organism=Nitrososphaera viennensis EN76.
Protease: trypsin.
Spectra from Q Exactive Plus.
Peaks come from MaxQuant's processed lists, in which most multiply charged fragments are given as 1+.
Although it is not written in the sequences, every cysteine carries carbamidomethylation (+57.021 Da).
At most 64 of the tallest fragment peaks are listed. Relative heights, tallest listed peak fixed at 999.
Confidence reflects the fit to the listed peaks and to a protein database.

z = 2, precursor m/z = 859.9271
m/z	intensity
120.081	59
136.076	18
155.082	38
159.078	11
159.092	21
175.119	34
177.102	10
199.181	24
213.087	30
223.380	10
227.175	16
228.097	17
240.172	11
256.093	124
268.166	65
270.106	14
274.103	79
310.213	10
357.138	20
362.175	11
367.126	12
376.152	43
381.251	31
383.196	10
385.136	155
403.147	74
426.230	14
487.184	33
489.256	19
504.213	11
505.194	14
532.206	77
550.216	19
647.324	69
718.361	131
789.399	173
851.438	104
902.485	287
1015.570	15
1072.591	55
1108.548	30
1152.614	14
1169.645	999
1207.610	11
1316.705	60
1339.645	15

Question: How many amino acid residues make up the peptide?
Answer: Residue count: 16.

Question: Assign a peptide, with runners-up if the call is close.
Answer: DGTEFPGILAASAWQR
ID confidence: 99%
Not ruled out: none

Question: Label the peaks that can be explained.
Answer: y1+ 175.119, y3+ 489.256, y5+ 647.324, y6+ 718.361, y7+ 789.399, y8+ 902.485, y9+ 1015.570, y10+ 1072.591, y11+ 1169.645, y12+ 1316.705, b3+ 274.103, b4+ 403.147, b5+ 550.216, y11-NH3+ 1152.614, b3-H2O+ 256.093, b4-H2O+ 385.136, b5-H2O+ 532.206, internal-PG 155.082, internal-GT 159.078, internal-IL-CO 199.181, internal-IL 227.175, internal-PGI 268.166, internal-PGIL 381.251, immonium F 120.081, immonium W 159.092